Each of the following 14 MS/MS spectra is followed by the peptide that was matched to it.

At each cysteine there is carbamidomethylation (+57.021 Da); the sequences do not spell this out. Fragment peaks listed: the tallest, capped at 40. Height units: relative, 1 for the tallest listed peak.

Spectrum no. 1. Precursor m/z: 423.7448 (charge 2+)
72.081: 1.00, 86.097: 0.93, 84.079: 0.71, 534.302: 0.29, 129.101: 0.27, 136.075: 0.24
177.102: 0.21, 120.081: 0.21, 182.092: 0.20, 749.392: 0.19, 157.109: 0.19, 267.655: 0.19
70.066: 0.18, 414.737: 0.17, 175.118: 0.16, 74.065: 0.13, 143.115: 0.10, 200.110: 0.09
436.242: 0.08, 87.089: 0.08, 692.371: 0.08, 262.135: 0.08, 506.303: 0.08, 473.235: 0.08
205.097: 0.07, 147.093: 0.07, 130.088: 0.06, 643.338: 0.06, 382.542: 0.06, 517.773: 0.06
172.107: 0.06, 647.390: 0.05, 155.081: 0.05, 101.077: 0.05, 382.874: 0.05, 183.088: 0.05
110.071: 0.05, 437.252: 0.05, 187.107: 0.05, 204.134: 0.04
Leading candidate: QAIPYVR
ID confidence: fairly confident
Modifications: none
Measured neutral mass: 845.475 Da
Fragment assignments: {"72.08": "imm. V", "86.10": "imm. L/I", "534.30": "y4", "136.08": "imm. Y", "182.09": "b2-H2O", "157.11": "y1-H2O", "267.66": "y4++", "70.07": "imm. P", "414.74": "precursor-H2O++", "175.12": "y1", "172.11": "a2", "647.39": "y5", "437.25": "y3"}

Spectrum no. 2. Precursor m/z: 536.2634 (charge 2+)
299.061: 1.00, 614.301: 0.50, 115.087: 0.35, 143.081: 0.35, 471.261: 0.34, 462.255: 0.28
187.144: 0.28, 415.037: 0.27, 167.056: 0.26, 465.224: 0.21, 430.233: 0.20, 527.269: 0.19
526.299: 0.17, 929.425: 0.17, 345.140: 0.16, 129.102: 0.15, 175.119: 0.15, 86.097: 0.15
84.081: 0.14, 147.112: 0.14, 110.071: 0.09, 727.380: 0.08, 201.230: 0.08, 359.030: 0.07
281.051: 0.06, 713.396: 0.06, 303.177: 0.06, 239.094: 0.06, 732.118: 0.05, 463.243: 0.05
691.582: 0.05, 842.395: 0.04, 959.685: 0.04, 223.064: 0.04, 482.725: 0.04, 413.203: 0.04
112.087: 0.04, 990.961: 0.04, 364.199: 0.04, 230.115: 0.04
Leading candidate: AASDLSSHQR
ID confidence: confident
Modifications: none
Measured neutral mass: 1070.512 Da
Fragment assignments: {"614.30": "y5", "115.09": "a2", "143.08": "b2", "465.22": "y8++", "527.27": "y4", "929.43": "y8", "345.14": "b4", "175.12": "y1", "86.10": "imm. L/I", "110.07": "imm. H", "727.38": "y6", "303.18": "y2", "413.20": "y7-NH3++", "112.09": "imm. R-NH3", "364.20": "y6++", "230.12": "b3"}

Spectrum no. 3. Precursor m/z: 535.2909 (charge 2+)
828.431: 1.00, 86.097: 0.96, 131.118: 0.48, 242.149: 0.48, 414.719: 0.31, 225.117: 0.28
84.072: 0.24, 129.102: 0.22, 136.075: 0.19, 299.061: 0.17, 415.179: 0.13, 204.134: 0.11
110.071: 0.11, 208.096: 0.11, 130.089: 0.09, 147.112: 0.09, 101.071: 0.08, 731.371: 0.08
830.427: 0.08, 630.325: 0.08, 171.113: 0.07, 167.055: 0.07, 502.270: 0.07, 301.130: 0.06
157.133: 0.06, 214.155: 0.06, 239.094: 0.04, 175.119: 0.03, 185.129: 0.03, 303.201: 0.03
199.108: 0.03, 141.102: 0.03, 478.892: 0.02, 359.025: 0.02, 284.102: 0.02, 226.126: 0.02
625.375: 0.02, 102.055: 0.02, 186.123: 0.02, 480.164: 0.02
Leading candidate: LQPTQQQAR
ID confidence: confident
Modifications: none
Measured neutral mass: 1068.567 Da
Fragment assignments: {"828.43": "y7", "86.10": "imm. L/I", "242.15": "b2", "414.72": "y7++", "101.07": "imm. Q", "731.37": "y6", "630.33": "y5", "171.11": "int(PT-CO)", "502.27": "y4", "214.16": "a2", "175.12": "y1", "199.11": "int(PT)"}

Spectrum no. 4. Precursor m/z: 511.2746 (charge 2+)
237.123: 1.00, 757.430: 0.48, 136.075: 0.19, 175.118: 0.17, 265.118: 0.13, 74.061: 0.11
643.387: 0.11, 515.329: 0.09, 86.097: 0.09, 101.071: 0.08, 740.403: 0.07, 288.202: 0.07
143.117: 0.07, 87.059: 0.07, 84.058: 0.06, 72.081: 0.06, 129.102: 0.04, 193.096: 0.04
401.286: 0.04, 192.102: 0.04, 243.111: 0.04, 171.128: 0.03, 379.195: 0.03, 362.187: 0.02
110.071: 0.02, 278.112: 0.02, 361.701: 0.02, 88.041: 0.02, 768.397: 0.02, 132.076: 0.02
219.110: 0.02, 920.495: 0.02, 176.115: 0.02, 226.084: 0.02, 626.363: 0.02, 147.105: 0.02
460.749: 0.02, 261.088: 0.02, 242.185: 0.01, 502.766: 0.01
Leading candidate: TYNQNLIR
ID confidence: confident
Modifications: none
Measured neutral mass: 1020.535 Da
Fragment assignments: {"237.12": "a2", "757.43": "y6", "136.08": "imm. Y", "175.12": "y1", "265.12": "b2", "74.06": "a1", "643.39": "y5", "515.33": "y4", "86.10": "imm. L/I", "101.07": "imm. Q", "740.40": "y6-NH3", "288.20": "y2", "401.29": "y3", "278.11": "int(YN)", "920.50": "y7", "626.36": "y5-NH3", "460.75": "y7++"}

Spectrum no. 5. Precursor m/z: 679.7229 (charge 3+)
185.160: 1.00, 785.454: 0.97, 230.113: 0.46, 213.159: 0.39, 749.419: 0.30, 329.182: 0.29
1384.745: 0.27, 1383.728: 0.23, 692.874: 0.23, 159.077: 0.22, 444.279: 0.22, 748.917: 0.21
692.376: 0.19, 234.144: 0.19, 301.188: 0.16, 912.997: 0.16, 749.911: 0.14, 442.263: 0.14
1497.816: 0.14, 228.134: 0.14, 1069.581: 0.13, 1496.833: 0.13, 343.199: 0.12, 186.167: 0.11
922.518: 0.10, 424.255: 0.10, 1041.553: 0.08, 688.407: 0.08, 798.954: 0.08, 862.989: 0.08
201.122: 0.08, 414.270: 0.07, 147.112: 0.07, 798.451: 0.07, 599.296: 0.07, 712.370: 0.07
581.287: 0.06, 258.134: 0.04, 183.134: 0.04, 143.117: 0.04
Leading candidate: LVTGAVLGGSIFHPPFPLSK
ID confidence: confident
Modifications: none
Measured neutral mass: 2036.147 Da
Fragment assignments: {"785.45": "y7", "230.11": "int(TGA)", "213.16": "b2", "749.42": "y14++ isotope", "329.18": "int(VTGA)", "1383.73": "y13", "692.87": "y13++ isotope", "159.08": "int(TG)", "444.28": "y4", "748.92": "y14++", "692.38": "y13++", "234.14": "y2", "913.00": "y18++", "442.26": "b5", "228.13": "int(GAV)", "1069.58": "y9", "1496.83": "y14", "922.52": "y8", "424.26": "b5-H2O", "688.41": "y6", "798.95": "y15++ isotope", "201.12": "int(VT)", "414.27": "a5", "147.11": "y1", "798.45": "y15++"}

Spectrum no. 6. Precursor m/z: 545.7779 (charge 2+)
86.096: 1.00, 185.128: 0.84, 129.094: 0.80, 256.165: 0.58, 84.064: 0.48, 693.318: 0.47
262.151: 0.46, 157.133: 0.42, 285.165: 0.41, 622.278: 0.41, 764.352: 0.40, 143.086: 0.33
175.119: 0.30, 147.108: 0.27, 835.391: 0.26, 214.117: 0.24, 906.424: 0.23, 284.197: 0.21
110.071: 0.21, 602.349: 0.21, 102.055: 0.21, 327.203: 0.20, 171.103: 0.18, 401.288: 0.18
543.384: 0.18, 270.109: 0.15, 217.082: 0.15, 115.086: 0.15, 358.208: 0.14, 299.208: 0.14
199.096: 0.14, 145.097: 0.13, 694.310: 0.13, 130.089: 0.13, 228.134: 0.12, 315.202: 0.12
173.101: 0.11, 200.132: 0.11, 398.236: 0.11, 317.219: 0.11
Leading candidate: LAAAAASSADSR
ID confidence: confident
Modifications: none
Measured neutral mass: 1089.541 Da
Fragment assignments: {"86.10": "imm. L/I", "185.13": "b2", "256.17": "b3", "693.32": "y7", "262.15": "y2", "157.13": "a2", "622.28": "y6", "764.35": "y8", "175.12": "y1", "835.39": "y9", "214.12": "int(AAA)", "906.42": "y10", "327.20": "b4", "299.21": "a4", "398.24": "b5"}

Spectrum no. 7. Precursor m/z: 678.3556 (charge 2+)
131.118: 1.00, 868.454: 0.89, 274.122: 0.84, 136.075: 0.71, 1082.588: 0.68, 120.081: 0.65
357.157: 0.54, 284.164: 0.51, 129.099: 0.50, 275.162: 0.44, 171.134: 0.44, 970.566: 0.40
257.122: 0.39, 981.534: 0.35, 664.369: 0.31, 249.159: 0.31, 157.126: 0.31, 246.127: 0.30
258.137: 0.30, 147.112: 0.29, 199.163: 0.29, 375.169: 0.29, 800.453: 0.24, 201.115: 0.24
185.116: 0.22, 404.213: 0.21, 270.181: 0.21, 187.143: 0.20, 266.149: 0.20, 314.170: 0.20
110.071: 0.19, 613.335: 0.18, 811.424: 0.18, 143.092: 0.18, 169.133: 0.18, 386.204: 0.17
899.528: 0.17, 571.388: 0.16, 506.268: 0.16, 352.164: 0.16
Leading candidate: LCTIGFFLEQK
ID confidence: confident
Modifications: only the fixed ones
Measured neutral mass: 1354.697 Da
Fragment assignments: {"868.45": "y7", "274.12": "b2", "1082.59": "y9", "120.08": "imm. F", "357.16": "b3-H2O", "981.53": "y8", "664.37": "y5", "246.13": "a2", "147.11": "y1", "375.17": "b3", "404.21": "y3", "811.42": "y6", "386.20": "y3-H2O", "352.16": "int(GFF)"}

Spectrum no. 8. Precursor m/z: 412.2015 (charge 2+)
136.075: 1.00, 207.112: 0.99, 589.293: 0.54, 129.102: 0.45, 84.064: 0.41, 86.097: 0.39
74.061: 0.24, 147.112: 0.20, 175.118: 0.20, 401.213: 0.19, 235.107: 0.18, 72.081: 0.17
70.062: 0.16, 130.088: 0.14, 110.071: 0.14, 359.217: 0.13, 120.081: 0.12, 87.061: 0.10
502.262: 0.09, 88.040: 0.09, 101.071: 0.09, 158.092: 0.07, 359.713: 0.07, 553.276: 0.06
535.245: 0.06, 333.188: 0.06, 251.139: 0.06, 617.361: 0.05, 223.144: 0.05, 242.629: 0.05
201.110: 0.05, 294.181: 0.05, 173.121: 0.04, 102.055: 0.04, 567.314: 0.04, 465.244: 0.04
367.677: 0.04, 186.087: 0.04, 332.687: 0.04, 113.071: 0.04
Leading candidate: AYSTPER
ID confidence: confident
Modifications: none
Measured neutral mass: 822.388 Da
Fragment assignments: {"136.08": "imm. Y", "207.11": "a2", "589.29": "y5", "74.06": "imm. T", "175.12": "y1", "401.21": "y3", "235.11": "b2", "502.26": "y4", "158.09": "y1-NH3", "242.63": "y4-H2O++", "102.06": "imm. E", "367.68": "y6-H2O++"}

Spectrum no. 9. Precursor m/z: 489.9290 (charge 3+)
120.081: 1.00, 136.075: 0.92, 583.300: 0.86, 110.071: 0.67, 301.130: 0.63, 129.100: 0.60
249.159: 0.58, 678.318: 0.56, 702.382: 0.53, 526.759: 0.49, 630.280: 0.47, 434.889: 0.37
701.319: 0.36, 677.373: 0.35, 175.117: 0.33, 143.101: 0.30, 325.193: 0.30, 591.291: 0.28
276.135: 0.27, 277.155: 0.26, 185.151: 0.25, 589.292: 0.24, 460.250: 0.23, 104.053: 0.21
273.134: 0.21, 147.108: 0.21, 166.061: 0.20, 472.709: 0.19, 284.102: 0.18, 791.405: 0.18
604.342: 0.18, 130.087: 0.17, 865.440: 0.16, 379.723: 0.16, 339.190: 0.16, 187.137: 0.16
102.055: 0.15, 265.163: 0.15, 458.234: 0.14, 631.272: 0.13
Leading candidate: KHTGPGVLSMANAGK
ID confidence: fairly confident
Modifications: none
Measured neutral mass: 1466.765 Da
Fragment assignments: {"110.07": "imm. H", "678.32": "y7", "677.37": "b7", "591.29": "y6", "460.25": "y5", "104.05": "imm. M", "791.41": "y8", "130.09": "y1-NH3", "339.19": "b7++"}

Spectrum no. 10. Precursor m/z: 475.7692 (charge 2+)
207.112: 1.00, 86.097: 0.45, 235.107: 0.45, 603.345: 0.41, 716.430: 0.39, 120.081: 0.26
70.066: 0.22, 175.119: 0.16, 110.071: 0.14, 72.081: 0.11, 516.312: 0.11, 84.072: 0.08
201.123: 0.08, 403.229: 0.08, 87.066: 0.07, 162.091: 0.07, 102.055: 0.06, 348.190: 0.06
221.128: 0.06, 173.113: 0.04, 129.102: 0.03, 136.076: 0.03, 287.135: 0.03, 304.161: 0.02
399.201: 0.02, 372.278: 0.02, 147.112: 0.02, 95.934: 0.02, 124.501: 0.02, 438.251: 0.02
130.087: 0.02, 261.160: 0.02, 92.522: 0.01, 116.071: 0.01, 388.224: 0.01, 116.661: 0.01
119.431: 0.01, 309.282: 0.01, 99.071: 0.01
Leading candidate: SFLSLVER
ID confidence: confident
Modifications: none
Measured neutral mass: 949.524 Da
Fragment assignments: {"207.11": "a2", "86.10": "imm. L/I", "235.11": "b2", "603.35": "y5", "716.43": "y6", "120.08": "imm. F", "175.12": "y1", "72.08": "imm. V", "516.31": "y4", "201.12": "int(LS)", "403.23": "y3", "102.06": "imm. E", "348.19": "b3", "287.14": "y2-NH3", "304.16": "y2", "261.16": "int(FL)"}

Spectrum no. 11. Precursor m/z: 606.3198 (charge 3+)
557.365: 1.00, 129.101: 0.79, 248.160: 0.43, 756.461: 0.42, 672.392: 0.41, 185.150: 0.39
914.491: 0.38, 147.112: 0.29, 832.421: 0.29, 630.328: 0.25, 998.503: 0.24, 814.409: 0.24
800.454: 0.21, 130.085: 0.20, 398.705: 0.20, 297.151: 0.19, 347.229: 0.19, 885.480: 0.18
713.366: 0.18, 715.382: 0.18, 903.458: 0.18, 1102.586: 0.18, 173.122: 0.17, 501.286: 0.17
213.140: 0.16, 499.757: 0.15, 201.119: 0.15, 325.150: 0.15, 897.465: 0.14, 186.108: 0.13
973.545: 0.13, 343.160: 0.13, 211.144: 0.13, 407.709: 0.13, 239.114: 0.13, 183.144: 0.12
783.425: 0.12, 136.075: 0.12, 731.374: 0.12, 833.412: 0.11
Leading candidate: KLCVETTANQDPLVTK
ID confidence: confident
Modifications: only the fixed ones
Measured neutral mass: 1815.938 Da
Fragment assignments: {"557.37": "y5", "129.10": "y1-H2O", "248.16": "y2", "672.39": "y6", "914.49": "y8", "147.11": "y1", "832.42": "b7", "630.33": "b5", "814.41": "b7-H2O", "800.45": "y7", "130.09": "y1-NH3", "347.23": "y3", "713.37": "b6-H2O", "903.46": "b8", "501.29": "b4", "897.47": "y8-NH3", "211.14": "int(PL)", "407.71": "b7-H2O++", "783.43": "y7-NH3", "731.37": "b6"}

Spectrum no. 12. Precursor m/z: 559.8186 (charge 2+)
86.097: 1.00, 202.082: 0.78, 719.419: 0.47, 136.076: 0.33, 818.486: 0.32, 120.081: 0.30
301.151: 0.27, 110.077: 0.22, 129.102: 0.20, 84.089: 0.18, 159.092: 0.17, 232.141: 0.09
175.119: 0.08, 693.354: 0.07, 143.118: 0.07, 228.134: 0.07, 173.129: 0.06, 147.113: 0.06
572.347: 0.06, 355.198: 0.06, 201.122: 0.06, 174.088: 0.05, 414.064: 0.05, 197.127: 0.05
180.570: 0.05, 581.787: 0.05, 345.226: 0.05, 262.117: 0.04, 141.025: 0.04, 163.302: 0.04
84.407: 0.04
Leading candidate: SNVVFNLIGR
ID confidence: confident
Modifications: none
Measured neutral mass: 1117.623 Da
Fragment assignments: {"86.10": "imm. L/I", "202.08": "b2", "719.42": "y6", "818.49": "y7", "120.08": "imm. F", "301.15": "b3", "232.14": "y2", "175.12": "y1", "228.13": "int(NL)", "572.35": "y5", "174.09": "a2", "345.23": "y3", "262.12": "int(FN)"}

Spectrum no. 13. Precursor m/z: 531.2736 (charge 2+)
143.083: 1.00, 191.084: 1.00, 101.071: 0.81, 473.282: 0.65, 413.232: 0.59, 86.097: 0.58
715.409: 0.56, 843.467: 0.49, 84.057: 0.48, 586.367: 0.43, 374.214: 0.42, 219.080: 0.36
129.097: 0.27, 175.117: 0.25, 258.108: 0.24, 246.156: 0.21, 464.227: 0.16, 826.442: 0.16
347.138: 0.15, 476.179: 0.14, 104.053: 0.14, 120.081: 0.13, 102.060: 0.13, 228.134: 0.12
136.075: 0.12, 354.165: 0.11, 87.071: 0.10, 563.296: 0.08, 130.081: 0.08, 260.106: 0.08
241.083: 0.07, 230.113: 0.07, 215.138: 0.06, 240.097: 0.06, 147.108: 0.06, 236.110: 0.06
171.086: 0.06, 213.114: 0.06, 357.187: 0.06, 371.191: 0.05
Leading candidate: SMQEIVQAR
ID confidence: confident
Modifications: none
Measured neutral mass: 1060.533 Da
Fragment assignments: {"191.08": "a2", "101.07": "imm. Q", "473.28": "y4", "413.23": "y7-H2O++", "86.10": "imm. L/I", "715.41": "y6", "843.47": "y7", "586.37": "y5", "374.21": "y3", "219.08": "b2", "175.12": "y1", "258.11": "int(QE)", "246.16": "y2", "826.44": "y7-NH3", "347.14": "b3", "476.18": "b4", "104.05": "imm. M", "228.13": "int(VQ)", "260.11": "int(MQ)", "230.11": "int(QE-CO)", "240.10": "int(QE-H2O)", "357.19": "y3-NH3", "371.19": "int(QEI)"}

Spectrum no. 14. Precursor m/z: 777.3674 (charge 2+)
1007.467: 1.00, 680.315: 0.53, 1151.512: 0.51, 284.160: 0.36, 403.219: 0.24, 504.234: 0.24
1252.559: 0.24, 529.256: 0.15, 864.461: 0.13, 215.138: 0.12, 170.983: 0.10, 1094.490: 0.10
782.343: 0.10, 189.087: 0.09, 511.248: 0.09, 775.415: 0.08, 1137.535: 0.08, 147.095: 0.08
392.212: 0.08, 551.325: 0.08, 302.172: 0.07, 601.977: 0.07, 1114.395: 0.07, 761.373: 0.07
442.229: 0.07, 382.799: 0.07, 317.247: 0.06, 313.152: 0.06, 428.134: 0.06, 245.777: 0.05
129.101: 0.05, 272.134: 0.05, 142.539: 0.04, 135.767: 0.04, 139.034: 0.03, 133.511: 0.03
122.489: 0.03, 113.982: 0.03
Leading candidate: STLTGSPQSSSESSAK
ID confidence: fairly confident
Modifications: none
Measured neutral mass: 1552.720 Da
Fragment assignments: {"1007.47": "y10", "1151.51": "y12", "284.16": "b3-H2O", "403.22": "b4", "504.23": "y10++", "1252.56": "y13", "529.26": "b6-H2O", "215.14": "int(TL)", "1094.49": "y11", "782.34": "y8", "189.09": "b2", "392.21": "y4", "302.17": "b3", "442.23": "b5-H2O", "313.15": "int(SPQ)", "129.10": "y1-H2O"}

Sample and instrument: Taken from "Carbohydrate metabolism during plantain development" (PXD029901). The sample under study is from Musa AAB Group. Fruit pulp proteomes of two plantain banana cultivars were followed from bunch emergence to maturity to study starch and sugar synthesis and breakdown. Five plants per cultivar were sampled repeatedly, one fruit per plant, at successive weeks after bunch emergence (6 to 12 weeks analysed by proteomics), combined with metabolite quantification and flux modelling. Experimental condition: material: fruit pulp; extract: phenol extraction, ammonium acetate precipitation, tryptic digest. Proteolysis: trypsin. These spectra were measured on Q Exactive.